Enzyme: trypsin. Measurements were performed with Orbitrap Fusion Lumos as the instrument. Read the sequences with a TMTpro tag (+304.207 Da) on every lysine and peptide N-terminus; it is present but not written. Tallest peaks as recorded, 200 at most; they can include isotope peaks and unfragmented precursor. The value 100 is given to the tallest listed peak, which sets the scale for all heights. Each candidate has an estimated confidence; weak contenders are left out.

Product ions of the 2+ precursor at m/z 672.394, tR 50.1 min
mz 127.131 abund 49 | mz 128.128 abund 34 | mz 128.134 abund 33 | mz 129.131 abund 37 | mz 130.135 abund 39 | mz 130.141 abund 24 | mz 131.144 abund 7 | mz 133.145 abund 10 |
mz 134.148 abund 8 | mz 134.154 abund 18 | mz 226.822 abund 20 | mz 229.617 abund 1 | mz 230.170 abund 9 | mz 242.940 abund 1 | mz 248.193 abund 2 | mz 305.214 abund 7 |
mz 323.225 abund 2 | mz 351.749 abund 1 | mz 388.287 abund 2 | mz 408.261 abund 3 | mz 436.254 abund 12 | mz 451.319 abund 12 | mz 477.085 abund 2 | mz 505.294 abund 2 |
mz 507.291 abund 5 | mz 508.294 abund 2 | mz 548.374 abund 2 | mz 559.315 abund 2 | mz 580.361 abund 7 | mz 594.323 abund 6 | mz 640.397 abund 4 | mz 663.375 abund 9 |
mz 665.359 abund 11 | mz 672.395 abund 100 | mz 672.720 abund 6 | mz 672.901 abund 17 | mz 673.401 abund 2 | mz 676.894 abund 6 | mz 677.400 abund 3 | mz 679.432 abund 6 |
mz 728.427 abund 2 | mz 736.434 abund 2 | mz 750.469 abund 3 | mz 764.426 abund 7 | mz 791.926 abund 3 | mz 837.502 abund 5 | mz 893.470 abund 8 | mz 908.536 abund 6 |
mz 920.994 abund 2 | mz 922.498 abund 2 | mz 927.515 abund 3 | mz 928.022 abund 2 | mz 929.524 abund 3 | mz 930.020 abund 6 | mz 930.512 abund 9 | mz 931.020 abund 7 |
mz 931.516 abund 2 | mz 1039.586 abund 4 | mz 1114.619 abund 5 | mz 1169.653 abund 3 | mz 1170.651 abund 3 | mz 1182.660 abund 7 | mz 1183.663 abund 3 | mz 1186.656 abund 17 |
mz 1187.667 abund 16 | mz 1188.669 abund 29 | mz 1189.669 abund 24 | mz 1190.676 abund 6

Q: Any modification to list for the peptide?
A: No, nothing to report.

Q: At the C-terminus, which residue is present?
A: Lysine, i.e. K.

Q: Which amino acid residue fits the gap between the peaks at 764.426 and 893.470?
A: Observed 129.044, residue mass 129.043, matched to glutamate (E).

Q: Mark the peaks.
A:
672.395	parent 2+
127.131	tag reporter
130.135	tag reporter
129.131	tag reporter
128.128	tag reporter
128.134	tag reporter
130.141	tag reporter
134.154	tag reporter
672.901	parent 2+ M+1
451.319	y1
436.254	b1
665.359	b4
133.145	tag reporter
893.470	b6
134.148	tag reporter
131.144	tag reporter
305.214	intact tag
764.426	b5
580.361	y2
908.536	y6
594.323	b3
679.432	y3
837.502	y5
507.291	b2
408.261	a1
750.469	y4
673.401	parent 2+ M+2
736.434	a5
508.294	b2 M+1

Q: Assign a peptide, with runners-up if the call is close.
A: MASAVEK 99%

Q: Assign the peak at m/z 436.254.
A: m/z 436.254 is assigned as b1, that is, the first residue (M), charge 1+.

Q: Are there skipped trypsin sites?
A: Missed cleavages: none.

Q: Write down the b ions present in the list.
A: b1, b2, b3, b4, b5 and b6.

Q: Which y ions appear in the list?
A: y1, y2, y3, y4, y5 and y6.